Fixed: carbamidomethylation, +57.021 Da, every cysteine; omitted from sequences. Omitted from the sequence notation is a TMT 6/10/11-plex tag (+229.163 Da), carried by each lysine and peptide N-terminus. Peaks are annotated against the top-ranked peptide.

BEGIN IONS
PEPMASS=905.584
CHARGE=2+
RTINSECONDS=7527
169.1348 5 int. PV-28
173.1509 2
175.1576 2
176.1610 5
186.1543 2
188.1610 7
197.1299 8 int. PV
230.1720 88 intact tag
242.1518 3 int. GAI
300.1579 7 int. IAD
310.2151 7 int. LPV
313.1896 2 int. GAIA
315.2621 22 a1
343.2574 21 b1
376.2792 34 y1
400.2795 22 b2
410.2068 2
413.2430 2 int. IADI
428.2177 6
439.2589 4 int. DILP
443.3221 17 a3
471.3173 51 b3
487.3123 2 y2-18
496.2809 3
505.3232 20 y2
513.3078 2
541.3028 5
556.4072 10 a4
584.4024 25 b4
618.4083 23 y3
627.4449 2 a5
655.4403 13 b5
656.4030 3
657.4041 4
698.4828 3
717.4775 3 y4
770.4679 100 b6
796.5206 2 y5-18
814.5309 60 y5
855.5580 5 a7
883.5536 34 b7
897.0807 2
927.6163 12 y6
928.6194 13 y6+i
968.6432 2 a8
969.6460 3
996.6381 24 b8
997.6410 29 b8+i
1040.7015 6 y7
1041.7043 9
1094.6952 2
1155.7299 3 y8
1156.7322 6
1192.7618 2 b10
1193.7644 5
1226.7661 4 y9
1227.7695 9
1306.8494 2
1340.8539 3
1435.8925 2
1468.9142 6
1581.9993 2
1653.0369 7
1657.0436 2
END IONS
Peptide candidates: {"IGAIADILPVLEK": "99%"}
Molecular formula: C79[13C]8H150N16[15N]2O22 | Theoretical neutral mass: 1809.1381 Da | Matched intensity: 87% | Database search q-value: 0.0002 | Protein's organism: Desulfitobacterium hafniense | Neutral mass: 1809.153 Da | Residues the ladder does not order: none

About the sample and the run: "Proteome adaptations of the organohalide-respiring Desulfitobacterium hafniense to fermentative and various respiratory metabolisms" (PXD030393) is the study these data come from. Species: Desulfitobacterium hafniense DCB-2. The proteins underwent trypsin digestion. MS/MS on Orbitrap Fusion Lumos, fragmentation by HCD.